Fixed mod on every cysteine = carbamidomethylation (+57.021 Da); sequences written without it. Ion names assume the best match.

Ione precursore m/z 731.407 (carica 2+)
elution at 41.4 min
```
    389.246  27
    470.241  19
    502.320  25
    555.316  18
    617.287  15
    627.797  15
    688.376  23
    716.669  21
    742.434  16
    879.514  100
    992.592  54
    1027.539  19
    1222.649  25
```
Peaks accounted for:
m/z 389.246: y3 +IEK
m/z 502.320: y4 +L
m/z 879.514: y7 +FMV
m/z 992.592: y8 +L
Best match: [Gln->pyro-Glu]-QKTELFMVLIEK
Posterior probability: 90%
Runners-up: none
Mods: cyclisation to pyroglutamate on the N-terminus
Cleavages seen: 4 of 11
Measured neutral mass: 1460.799 Da

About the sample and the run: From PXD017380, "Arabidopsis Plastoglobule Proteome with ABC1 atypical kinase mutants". The biological material was derived from Arabidopsis thaliana. Digested with trypsin. The peptides were measured on Q Exactive.